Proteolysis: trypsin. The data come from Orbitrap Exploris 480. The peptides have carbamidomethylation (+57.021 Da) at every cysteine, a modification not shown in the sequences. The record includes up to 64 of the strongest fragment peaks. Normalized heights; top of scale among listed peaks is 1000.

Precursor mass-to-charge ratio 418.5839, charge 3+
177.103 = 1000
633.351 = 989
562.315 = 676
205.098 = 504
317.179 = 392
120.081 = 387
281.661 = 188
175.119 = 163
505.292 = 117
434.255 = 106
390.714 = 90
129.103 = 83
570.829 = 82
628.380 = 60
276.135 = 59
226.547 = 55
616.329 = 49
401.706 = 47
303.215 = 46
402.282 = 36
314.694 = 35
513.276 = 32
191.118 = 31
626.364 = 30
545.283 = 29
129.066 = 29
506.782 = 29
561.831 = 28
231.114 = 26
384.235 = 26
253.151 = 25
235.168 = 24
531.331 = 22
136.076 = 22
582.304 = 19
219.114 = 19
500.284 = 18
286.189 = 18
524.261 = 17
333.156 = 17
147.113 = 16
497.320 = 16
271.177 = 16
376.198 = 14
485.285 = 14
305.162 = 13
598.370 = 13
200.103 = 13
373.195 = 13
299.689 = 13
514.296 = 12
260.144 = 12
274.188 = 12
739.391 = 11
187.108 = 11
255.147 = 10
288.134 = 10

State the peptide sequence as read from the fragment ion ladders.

A precursor at m/z 418.5839 with charge 3+ means a neutral mass of 1252.730 Da.

The y series goes from the C-terminus, and its starting value is water plus a proton (19.018):
y1 147.113: +128.095 = K
y2 303.215: +156.102 = R
y3 402.282: +99.067 = V
y4 531.331: +129.049 = E
y5 628.380: +97.049 = P
End of the y ladder to MH+: 625.36 = a gap, left open

b ladder, starting at 1.007 for a proton, read from the N-terminus:
b? 384.235: +383.228 = a gap, left open
b? 497.320: +113.085 = L/I
b? 626.364: +129.044 = E

Sequence with mass gaps: [gap 383.228]LEPEVRK. Read L as L or I.

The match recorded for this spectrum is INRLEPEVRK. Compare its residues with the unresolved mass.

The gap of 383.228 is INR, calculated 383.228.
Peptide mass: 1252.725 Da (calculated).

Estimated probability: 99%
Fragment ions:
- 562.315: y9-NH3++
- 505.292: y8-NH3++
- 129.103: y1-H2O
- 570.829: y9++
- 628.380: y5
- 303.215: y2
- 402.282: y3
- 314.694: y5++
- 513.276: internal NRLE
- 626.364: b5
- 384.235: b3
- 531.331: y4
- 286.189: y2-NH3
- 147.113: y1
- 497.320: b4
- 598.370: a5
- 514.296: y4-NH3